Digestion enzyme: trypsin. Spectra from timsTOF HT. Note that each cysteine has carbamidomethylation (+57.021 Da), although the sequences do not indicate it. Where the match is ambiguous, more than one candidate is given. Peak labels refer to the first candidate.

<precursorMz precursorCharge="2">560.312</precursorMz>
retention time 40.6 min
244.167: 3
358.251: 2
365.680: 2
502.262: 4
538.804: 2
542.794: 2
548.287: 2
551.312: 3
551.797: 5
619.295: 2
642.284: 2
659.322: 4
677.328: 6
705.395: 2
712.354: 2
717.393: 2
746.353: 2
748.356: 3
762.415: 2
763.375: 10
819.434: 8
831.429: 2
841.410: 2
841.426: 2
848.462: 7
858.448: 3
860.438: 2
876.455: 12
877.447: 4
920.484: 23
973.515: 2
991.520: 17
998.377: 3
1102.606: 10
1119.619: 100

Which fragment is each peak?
{"y2": 244.167, "y6": 705.395, "y7": 762.415, "y8": 819.434, "y9": 920.484, "y10": 991.520, "b6": 502.262, "b8": 763.375, "b9": 876.455, "b10": 973.515, "b8-NH3": 746.353, "b9-H2O": 858.448, "a9": 848.462, "precursor-H2O^2": 551.312, "precursor-NH3^2": 551.797, "precursor": 1119.619}

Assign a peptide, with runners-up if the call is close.
- KATGGSFNLPK 0.99

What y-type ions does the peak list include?
y2, y6, y7, y8, y9 and y10.